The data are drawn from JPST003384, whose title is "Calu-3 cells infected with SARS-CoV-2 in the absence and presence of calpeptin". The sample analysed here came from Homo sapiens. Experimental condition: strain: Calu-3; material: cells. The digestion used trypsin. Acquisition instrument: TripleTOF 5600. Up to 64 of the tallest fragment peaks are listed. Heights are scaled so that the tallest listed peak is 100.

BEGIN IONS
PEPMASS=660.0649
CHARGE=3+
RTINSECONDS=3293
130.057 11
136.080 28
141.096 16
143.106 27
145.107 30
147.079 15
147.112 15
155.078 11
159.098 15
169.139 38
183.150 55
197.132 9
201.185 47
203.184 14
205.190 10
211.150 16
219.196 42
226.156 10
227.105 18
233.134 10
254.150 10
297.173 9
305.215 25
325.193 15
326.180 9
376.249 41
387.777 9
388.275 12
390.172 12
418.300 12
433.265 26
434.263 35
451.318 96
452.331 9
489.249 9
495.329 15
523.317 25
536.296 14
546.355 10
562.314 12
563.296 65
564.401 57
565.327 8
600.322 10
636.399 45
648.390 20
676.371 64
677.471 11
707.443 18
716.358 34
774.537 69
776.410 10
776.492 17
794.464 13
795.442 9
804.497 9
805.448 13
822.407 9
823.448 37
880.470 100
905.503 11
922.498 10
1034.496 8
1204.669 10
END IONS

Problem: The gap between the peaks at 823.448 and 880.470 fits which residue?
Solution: Observed difference: 57.022. Matching residue: glycine (G). Residue mass: 57.021.

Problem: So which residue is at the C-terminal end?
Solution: The residue is lysine (K).

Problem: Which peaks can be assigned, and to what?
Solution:
ion	m/z
int GPV	254.150
y4++	387.777
y1+	451.318
b2+	563.296
y2+	564.401
a3+	648.390
y4+	774.537
b4+	823.448
b5+	880.470

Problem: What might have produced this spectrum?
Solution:
* [+304.2054]-EEIFGPVQPILK[+304.2054] (confidence 99%)

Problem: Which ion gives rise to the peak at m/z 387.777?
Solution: The peak at m/z 387.777 is y4++: the last 4 residues (PILK), charge 2+.